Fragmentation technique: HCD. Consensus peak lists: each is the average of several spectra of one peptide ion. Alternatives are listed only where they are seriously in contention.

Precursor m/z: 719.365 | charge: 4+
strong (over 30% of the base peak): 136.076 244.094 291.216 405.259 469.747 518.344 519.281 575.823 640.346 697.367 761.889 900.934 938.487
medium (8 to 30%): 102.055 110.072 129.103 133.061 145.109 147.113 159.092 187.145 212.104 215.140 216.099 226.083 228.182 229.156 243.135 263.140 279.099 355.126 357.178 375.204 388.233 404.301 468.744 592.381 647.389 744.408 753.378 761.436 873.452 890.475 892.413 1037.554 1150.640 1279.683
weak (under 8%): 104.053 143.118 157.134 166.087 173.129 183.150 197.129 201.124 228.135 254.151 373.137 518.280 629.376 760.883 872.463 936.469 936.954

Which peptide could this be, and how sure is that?
(itraq4)-K(itraq4)NEYDVLENEYDALENELNK(itraq4), 0.99

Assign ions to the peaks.
immonium E	102.055
immonium Y	136.076
tag ion	145.109
int. LE-CO	215.140
int. NE-CO	216.099
int. NE-H2O	226.083
int. LN	228.135
int. LE	243.135
int. NE	244.094
int. YD	279.099
y1	291.216
int. ENE-H2O	355.126
int. LEN	357.178
int. ENE	373.137
y2-NH3	388.233
y2	405.259
b5^2+	469.747
y3	518.344
b6^2+	519.281
b7^2+	575.823
y4-H2O	629.376
b8^2+	640.346
y4	647.389
b9^2+	697.367
y5-NH3	744.408
b10-NH3^2+	753.378
y5	761.436
b10^2+	761.889
y6-H2O	872.463
y6-NH3	873.452
y6	890.475
b12-NH3^2+	892.413
b12^2+	900.934
b5	938.487
b6	1037.554
b7	1150.640
b8	1279.683

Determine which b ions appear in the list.
b5, b6, b7, b8, b9, b10 and b12.

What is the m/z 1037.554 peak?
That's b6 at m/z 1037.554, in other words the first 6 residues (KNEYDV), charge 1+.